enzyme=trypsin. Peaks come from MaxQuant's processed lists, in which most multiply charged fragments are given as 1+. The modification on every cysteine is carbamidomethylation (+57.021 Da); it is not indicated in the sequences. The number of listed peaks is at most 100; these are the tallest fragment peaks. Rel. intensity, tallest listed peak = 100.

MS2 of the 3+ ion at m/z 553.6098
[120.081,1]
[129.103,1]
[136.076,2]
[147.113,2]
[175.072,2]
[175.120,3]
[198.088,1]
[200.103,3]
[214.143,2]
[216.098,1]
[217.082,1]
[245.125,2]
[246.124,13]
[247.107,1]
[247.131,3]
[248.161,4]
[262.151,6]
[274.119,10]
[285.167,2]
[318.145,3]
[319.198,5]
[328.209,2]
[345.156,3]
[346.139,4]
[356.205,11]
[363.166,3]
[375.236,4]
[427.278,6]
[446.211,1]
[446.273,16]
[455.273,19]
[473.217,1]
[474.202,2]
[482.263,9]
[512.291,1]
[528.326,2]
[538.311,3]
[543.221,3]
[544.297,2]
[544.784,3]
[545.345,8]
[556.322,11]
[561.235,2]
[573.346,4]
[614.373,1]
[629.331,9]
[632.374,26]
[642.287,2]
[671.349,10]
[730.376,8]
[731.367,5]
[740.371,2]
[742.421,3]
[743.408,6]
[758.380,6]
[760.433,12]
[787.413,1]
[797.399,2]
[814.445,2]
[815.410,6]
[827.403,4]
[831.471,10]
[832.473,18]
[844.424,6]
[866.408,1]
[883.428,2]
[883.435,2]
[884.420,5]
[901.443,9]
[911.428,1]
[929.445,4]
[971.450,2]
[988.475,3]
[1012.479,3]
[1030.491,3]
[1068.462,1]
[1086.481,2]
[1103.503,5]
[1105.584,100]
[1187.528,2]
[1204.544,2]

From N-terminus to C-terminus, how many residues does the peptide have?
The peptide has 15 residues.

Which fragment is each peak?
y(1) +K (147.11); y(2) +T (248.16); y(3) +A (319.20); y(4) +Y (482.26); y(5) +F (629.33); y(6) +T (730.38); y(7) +N (844.42); y(8) +G (901.44); y(9) +S (988.48); y(10) +N[+0.9840] (1103.50); y(11) +T (1204.54); b(2) +RQ (285.17); b(3) +A (356.21); b(4) +V (455.27); b(5) +T (556.32); b(6) +N[+0.9840] (671.35); b(7) +S (758.38); b(8) +G (815.41); b(9) +N (929.45); b(10) +T (1030.49); y(1)-H2O (129.10); y(8)-H2O (883.43); y(8)-NH3 (884.42); y(9)-NH3 (971.45); y(10)-NH3 (1086.48); y(11)-NH3 (1187.53); b(5)-H2O (538.31); b(7)-H2O (740.37); b(8)-H2O (797.40); b(9)-H2O (911.43); b(10)-H2O (1012.48); a(3) (328.21); a(4) (427.28); a(5) (528.33); a(8) (787.41); internal-NTF-H2O (345.16); internal-NTF (363.17); imm. F (120.08); imm. Y (136.08)

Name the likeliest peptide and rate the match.
RQAVTN[+0.9840]SGNTFYATK - near certain, 99%

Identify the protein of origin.
Heat shock 70 kDa protein cognate 5 (LOC118278928, A0A5Q0TYX6, Spodoptera frugiperda), residues 113 to 127 (not unique: other genes encoding it, 4).

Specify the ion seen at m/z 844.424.
At m/z 844.424: y(7), corresponding to the last 7 residues (NTFYATK), charge 1+.

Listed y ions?
y1, y2, y3, y4, y5, y6, y7, y8, y9, y10 and y11.